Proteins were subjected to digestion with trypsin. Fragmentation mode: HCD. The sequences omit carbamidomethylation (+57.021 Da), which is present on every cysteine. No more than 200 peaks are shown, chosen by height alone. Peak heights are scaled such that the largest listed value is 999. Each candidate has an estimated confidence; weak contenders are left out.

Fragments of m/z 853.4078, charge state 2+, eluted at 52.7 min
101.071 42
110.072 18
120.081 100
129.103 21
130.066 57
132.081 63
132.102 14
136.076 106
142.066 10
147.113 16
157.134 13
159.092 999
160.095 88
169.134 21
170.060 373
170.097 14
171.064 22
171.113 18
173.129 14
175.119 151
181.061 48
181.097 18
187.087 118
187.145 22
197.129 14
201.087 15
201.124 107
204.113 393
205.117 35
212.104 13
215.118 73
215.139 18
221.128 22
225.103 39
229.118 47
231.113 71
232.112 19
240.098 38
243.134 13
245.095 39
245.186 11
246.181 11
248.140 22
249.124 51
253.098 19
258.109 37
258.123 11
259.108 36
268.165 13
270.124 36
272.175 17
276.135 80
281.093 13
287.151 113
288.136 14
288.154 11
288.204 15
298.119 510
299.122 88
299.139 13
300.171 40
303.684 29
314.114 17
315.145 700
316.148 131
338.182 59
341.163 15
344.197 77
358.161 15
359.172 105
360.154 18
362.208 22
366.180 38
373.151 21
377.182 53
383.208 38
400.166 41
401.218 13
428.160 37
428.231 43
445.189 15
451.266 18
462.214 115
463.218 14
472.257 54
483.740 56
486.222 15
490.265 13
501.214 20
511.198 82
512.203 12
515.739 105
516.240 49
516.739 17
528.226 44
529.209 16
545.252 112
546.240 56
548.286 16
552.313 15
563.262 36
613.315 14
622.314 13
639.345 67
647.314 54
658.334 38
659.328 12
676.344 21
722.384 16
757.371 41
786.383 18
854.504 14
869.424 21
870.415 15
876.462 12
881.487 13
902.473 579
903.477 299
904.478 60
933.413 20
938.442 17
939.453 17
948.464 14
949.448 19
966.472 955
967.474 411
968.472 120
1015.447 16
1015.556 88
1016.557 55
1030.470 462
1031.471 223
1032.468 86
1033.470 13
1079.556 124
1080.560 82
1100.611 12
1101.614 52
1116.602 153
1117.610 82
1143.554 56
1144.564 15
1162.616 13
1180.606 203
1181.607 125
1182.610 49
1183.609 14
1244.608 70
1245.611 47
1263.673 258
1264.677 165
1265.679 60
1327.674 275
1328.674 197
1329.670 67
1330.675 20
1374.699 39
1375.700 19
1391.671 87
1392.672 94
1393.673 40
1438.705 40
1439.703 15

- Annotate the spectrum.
  101.071: imm(Q); 120.081: imm(F); 136.076: imm(Y); 159.092: imm(W); 160.095: imm(W) iso1; 175.119: y1; 187.145: internal TL-28; 197.129: internal TL-18; 215.139: internal TL; 221.128: internal FT-28; 231.113: internal FT-18; 245.095: internal PM(+15.99); 248.140: internal QF-28; 249.124: internal FT; 276.135: internal QF; 287.151: a2; 288.154: a2 iso1; 298.119: b2-17; 299.122: b2-17 iso1; 315.145: b2; 316.148: b2 iso1; 338.182: y2; 344.197: internal FTL-18; 359.172: internal QFT-18; 362.208: internal FTL; 377.182: internal QFT; 445.189: b3-17; 451.266: y3; 462.214: b3; 463.218: b3 iso1; 483.740: y8-64^2+; 490.265: internal QFTL; 515.739: y8^2+; 516.240: y8^2+ iso1; 516.739: y8^2+ iso2; 545.252: b4-18; 546.240: b4-17; 552.313: y4; 563.262: b4; 622.314: y5-17; 639.345: y5; 658.334: b5-18; 676.344: b5; 722.384: y6-64; 786.383: y6; 869.424: y7-64; 933.413: y7; 966.472: y8-64; 967.474: y8-64 iso1; 968.472: y8-64 iso2; 1030.470: y8; 1031.471: y8 iso1; 1032.468: y8 iso2; 1033.470: y8 iso3; 1079.556: y9-64; 1080.560: y9-64 iso1; 1143.554: y9; 1144.564: y9 iso1; 1180.606: y10-64; 1181.607: y10-64 iso1; 1182.610: y10-64 iso2; 1183.609: y10-64 iso3; 1244.608: y10; 1245.611: y10 iso1; 1327.674: y11-64; 1328.674: y11-64 iso1; 1329.670: y11-64 iso2; 1330.675: y11-64 iso3; 1391.671: y11; 1392.672: y11 iso1; 1393.673: y11 iso2

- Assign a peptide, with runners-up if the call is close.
  WQFTLPM(+15.99)M(+15.99)STLYR
Confidence: 0.99

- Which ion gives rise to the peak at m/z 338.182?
  The signal at m/z 338.182 is annotated y2: the last 2 residues (YR), charge 1+.

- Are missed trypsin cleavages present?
  No missed cleavages.